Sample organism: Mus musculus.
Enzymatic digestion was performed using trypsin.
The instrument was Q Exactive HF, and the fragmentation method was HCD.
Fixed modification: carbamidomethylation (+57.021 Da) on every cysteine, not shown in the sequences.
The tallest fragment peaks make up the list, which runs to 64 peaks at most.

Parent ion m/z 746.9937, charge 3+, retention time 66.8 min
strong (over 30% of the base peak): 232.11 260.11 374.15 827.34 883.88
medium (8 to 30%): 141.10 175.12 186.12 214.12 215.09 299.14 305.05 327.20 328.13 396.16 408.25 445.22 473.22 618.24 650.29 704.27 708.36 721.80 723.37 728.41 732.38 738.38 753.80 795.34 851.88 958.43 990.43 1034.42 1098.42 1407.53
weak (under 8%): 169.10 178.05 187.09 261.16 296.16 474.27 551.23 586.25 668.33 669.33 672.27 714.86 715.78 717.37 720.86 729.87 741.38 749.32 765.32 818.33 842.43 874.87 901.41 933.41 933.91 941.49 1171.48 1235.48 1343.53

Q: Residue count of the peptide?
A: 19 residues.

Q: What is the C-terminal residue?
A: Arginine, symbol R.

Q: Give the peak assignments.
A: y1 (175.12); y4 (551.23); y5 (650.29); y6 (765.32); y9 (1098.42); y10 (1235.48); y10++ (618.24); y12 (1407.53); y12++ (704.27); y13++ (753.80); y14++ (827.34); y15++ (883.88); y16++ (933.41); y17++ (990.43); b2 (260.11); b3 (374.15); b4 (473.22); b14++ (795.34); y9-CH4SO (1034.42); y10-CH4SO (1171.48); y10-CH4SO++ (586.25); y12-CH4SO (1343.53); y12-CH4SO++ (672.27); y13-CH4SO++ (721.80); y14-H2O++ (818.33); y15-CH4SO++ (851.88); y15-H2O++ (874.87); y16-CH4SO++ (901.41); y17-CH4SO++ (958.43); a2 (232.11); a4 (445.22); VN-CO internal (186.12); VN internal (214.12); IF internal (261.16); NVI internal (327.20); NVIF internal (474.27); y16++ isotope (933.91)

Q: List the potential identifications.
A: CVNVIFVGDHGM(+15.99)EDVTCDR
Confidence in the match: 99%